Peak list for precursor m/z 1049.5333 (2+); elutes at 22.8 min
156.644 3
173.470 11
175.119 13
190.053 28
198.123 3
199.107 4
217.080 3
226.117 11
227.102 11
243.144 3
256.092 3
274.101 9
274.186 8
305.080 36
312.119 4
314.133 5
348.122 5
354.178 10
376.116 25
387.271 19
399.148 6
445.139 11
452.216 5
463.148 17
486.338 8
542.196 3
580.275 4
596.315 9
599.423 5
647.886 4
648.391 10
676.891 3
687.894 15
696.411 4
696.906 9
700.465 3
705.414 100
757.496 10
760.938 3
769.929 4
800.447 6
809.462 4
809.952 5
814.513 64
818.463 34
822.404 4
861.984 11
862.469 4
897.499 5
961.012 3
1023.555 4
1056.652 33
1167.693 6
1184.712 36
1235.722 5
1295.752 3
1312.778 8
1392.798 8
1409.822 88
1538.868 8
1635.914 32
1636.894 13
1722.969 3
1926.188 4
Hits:
1. [+42.0106]-M[+15.9949]DASPEPQQK[+114.0429]GGTLVLVR	99%
Mods: acetylation on the N-terminus, oxidation on M1 and a diglycine remnant of ubiquitin on K10 | Formula: C88H148N26O31S | Matched intensity: 89% | Bond coverage: 17 of 17 | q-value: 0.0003 | Observed mass: 2097.052 Da | Order not fixed by the main ion series: none
Assigned peaks:
* 175.119 = y1
* 190.053 = b1
* 198.123 = internal-PQ-CO
* 199.107 = internal-PE-CO
* 226.117 = internal-PQ
* 227.102 = internal-PE
* 256.092 = internal-DAS-H2O
* 274.101 = internal-DAS
* 274.186 = y2
* 305.080 = b2
* 312.119 = b3-CH4SO
* 314.133 = internal-SPE
* 348.122 = a3
* 354.178 = internal-PQQ
* 376.116 = b3
* 387.271 = y3
* 399.148 = b4-CH4SO
* 445.139 = b4-H2O
* 452.216 = internal-PEPQ
* 463.148 = b4
* 486.338 = y4
* 542.196 = b5-H2O
* 580.275 = internal-PEPQQ
* 596.315 = internal-PQQK[+114.0429]
* 599.423 = y5
* 647.886 = y11-H2O 2+
* 696.411 = y12-H2O 2+
* 696.906 = y12-NH3 2+
* 700.465 = y6
* 705.414 = y12 2+
* 757.496 = y7
* 760.938 = y13-H2O 2+
* 769.929 = y13 2+
* 809.462 = y14-H2O 2+
* 809.952 = y14-NH3 2+
* 814.513 = y8
* 818.463 = y14 2+
* 861.984 = y15 2+
* 897.499 = y16 2+
* 1056.652 = y9
* 1167.693 = y10-NH3
* 1184.712 = y10
* 1295.752 = y11-NH3
* 1312.778 = y11
* 1392.798 = y12-NH3
* 1409.822 = y12
* 1538.868 = y13
* 1635.914 = y14
* 1722.969 = y15

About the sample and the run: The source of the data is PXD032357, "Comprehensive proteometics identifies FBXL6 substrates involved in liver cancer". Sample from Mus musculus. Sample details: material: liver tissue; health: tumour-adjacent tissue. For digestion, trypsin was used. Spectra were acquired by HCD fragmentation; the instrument was Orbitrap Fusion.